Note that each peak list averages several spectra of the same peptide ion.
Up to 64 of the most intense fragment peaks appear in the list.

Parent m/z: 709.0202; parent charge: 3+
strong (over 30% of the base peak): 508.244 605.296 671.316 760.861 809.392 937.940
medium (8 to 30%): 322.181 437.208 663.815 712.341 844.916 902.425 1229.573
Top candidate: IHADAPPPPPSHDSTPFVSR (prob. 0.99)
Mods: none | Calculated mass: 2124.0389 Da | Intensity explained: 72% | Cleavages seen: 9 of 19 | Order not fixed by the main ion series: P10-R20
Annotation: 322.181 [b3], 437.208 [b4], 508.244 [b5], 605.296 [b6], 663.815 [y12(2+)], 671.316 [y19(3+)], 712.341 [y13(2+)], 844.916 [y16(2+)], 902.425 [y17(2+)], 937.940 [y18(2+)], 1229.573 [y11]

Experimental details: The sample is from Zea mays. How were the ions fragmented? By CID.